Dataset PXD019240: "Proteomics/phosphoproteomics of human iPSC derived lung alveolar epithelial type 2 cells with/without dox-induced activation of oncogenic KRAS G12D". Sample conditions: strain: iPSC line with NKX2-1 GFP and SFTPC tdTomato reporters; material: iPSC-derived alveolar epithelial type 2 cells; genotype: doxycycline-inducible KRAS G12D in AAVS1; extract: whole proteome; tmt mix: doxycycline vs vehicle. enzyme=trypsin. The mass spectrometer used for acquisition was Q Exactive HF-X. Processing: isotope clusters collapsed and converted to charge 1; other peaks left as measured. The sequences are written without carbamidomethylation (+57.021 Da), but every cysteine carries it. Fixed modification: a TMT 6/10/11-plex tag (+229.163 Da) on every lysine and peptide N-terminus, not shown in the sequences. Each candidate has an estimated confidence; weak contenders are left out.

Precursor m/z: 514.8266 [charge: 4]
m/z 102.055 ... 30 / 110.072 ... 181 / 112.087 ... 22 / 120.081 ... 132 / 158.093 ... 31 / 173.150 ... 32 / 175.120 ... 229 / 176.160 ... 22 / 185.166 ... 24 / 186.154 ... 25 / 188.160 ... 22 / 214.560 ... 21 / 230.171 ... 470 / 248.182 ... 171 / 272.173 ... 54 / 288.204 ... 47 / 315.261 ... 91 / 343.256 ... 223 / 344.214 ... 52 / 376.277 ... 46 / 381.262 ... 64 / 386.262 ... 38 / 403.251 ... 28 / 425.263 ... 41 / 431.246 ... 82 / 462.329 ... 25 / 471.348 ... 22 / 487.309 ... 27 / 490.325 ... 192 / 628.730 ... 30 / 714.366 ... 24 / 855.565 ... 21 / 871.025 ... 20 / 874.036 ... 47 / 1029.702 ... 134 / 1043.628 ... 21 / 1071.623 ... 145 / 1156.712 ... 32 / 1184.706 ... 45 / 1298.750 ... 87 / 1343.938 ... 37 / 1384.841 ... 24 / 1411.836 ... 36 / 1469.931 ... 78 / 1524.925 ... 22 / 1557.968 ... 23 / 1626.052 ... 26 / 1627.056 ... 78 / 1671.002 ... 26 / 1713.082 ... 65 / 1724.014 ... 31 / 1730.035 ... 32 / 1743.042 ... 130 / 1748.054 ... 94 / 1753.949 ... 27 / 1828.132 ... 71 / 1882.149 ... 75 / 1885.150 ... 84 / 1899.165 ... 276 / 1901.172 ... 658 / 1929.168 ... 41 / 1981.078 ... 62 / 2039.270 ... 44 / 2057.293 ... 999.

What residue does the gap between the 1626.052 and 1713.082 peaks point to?
The spacing comes out at 87.030. That corresponds to serine (S), residue mass 87.032.

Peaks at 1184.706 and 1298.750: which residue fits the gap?
It works out to 114.044, which fits asparagine (N) (residue mass 114.043).

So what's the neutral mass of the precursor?
2055.277 Da [(m/z − 1.00728) × 4].

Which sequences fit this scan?
NSPGEKINLLKR
Certainty: very high

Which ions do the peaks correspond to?
ion	m/z
y1+	175.120
y10+	1626.052
y11+	1713.082
b1+	344.214
b2+	431.246
b5+	714.366
b6+	1071.623
b7+	1184.706
b8+	1298.750
b9+	1411.836
b10+	1524.925
y1-NH3+	158.093
y5-NH3+	855.565
a2+	403.251
a6+	1043.628
a7+	1156.712
E immonium	102.055
R-NH3 immonium	112.087
cleaved tag	230.171

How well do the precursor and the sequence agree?
The error is 0.0 ppm, given a calculated m/z of 514.8266.

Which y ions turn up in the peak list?
y1, y10 and y11.

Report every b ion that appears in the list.
b1, b2, b5, b6, b7, b8, b9 and b10.

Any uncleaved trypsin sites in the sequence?
No cut occurred after K6 and K11, so the count is 2.